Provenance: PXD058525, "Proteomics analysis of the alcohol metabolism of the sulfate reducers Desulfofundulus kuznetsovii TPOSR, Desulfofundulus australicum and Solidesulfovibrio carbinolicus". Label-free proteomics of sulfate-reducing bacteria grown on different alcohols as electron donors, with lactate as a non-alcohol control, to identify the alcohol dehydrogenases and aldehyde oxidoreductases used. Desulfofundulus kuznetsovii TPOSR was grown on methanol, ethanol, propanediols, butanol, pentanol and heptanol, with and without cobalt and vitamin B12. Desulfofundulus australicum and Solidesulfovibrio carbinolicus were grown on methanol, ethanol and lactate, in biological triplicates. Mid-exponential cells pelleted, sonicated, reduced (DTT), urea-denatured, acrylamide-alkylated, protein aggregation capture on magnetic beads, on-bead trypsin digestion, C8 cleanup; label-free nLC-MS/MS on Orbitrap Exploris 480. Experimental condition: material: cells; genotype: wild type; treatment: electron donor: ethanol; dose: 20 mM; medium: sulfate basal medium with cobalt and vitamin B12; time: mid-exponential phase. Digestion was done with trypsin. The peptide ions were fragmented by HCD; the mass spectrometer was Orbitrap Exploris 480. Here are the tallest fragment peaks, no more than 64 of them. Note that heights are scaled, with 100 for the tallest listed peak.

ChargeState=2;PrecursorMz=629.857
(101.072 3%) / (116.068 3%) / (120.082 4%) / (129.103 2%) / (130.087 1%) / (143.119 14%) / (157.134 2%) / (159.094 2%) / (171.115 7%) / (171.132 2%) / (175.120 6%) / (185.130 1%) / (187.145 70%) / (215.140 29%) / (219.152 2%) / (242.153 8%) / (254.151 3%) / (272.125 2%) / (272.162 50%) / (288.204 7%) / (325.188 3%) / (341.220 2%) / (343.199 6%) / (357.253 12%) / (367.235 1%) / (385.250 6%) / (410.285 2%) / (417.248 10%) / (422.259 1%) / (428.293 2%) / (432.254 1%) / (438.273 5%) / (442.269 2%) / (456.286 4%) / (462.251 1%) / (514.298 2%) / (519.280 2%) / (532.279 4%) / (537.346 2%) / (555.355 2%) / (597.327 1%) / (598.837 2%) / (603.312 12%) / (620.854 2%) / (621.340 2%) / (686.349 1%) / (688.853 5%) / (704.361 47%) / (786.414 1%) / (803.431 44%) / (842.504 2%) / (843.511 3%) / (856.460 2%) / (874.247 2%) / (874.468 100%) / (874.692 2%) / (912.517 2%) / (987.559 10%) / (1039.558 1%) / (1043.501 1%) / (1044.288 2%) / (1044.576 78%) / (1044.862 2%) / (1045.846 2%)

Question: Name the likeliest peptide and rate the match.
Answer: TLGIAVTADELR (99%)

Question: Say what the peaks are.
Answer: 143.119 [internal-LG-CO]; 157.134 [internal-IA-CO]; 171.115 [internal-LG]; 175.120 [y1+]; 185.130 [internal-IA]; 187.145 [a2+]; 215.140 [b2+]; 242.153 [internal-GIA]; 254.151 [b3-H2O+]; 272.162 [b3+]; 288.204 [y2+]; 341.220 [internal-GIAV]; 343.199 [internal-AVTA]; 357.253 [a4+]; 367.235 [b4-H2O+]; 385.250 [b4+]; 417.248 [y3+]; 428.293 [a5+]; 438.273 [b5-H2O+]; 456.286 [b5+]; 532.279 [y4+]; 537.346 [b6-H2O+]; 555.355 [b6+]; 603.312 [y5+]; 620.854 [prec-H2O++]; 621.340 [prec-NH3++]; 686.349 [y6-H2O+]; 704.361 [y6+]; 786.414 [y7-NH3+]; 803.431 [y7+]; 856.460 [y8-H2O+]; 874.468 [y8+]; 987.559 [y9+]; 1044.576 [y10+]

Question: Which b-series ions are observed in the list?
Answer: b2, b3, b4, b5 and b6.

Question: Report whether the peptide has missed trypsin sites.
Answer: Zero missed sites.